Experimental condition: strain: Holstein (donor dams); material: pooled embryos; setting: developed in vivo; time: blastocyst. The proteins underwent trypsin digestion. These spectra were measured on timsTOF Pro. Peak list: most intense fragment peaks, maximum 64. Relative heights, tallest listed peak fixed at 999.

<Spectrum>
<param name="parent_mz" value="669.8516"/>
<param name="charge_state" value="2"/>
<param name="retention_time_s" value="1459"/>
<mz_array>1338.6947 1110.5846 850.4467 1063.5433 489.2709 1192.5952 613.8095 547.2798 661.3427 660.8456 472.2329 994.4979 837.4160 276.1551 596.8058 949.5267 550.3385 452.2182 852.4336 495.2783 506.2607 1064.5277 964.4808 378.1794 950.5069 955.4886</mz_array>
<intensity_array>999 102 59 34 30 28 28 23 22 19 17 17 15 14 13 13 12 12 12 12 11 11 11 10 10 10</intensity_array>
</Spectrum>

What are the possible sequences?
LDVGPRPDVNEK
Posterior probability: 0.99

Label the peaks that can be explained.
y2 (276.1551); y4-NH3 (472.2329); y4 (489.2709); y9(2+) (506.2607); y10-NH3(2+) (547.2798); b11(2+) (596.8058); prec-H2O(2+) (660.8456); prec-NH3(2+) (661.3427); b8 (850.4467); b9 (949.5267); y9-NH3 (994.4979); b10 (1063.5433); y10 (1110.5846); b11 (1192.5952); prec (1338.6947)